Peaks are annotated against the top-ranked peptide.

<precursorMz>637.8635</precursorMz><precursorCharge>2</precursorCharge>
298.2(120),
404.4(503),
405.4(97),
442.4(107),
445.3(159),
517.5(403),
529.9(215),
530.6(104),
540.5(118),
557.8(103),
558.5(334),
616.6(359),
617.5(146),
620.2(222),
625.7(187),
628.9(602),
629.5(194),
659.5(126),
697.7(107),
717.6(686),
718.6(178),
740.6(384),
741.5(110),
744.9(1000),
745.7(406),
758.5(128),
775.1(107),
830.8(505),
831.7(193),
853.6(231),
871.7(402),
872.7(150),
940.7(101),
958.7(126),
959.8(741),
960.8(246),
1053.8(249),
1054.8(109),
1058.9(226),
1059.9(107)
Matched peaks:
mz,ion
404.4,y4
517.5,y5
616.6,y6
717.6,y7
830.8,y8
959.8,y9
1058.9,y10
529.9,y10++
445.3,b4
558.5,b5
659.5,b6
758.5,b7
871.7,b8
958.7,b9
540.5,b5-H2O
740.6,b7-H2O
853.6,b8-H2O
940.7,b9-H2O
1053.8,b10-H2O
628.9,prec-H2O++
405.4,y4 isotope
617.5,y6 isotope
718.6,y7 isotope
741.5,b7-H2O isotope
831.7,y8 isotope
872.7,b8 isotope
960.8,y9 isotope
1054.8,b10-H2O isotope
1059.9,y10 isotope
Peptide matches: {"DTVELTVISIGK": "firm"}
Formula: C56H99N13O20
Calculated monoisotopic mass: 1273.7129 Da
Precursor error: -0.4 ppm
Explained intensity: 75%

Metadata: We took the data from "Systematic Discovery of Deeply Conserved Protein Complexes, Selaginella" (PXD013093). The analysed material came from Selaginella moellendorffii. Experimental condition: run type: fraction series; material: green tissue; extract: native protein extract, size exclusion chromatography; fraction: SEC fraction 26. Peptides were generated by digestion with trypsin. Instrument = Orbitrap Fusion Lumos. Low-resolution MS/MS; allow 0.5 m/z on fragment masses.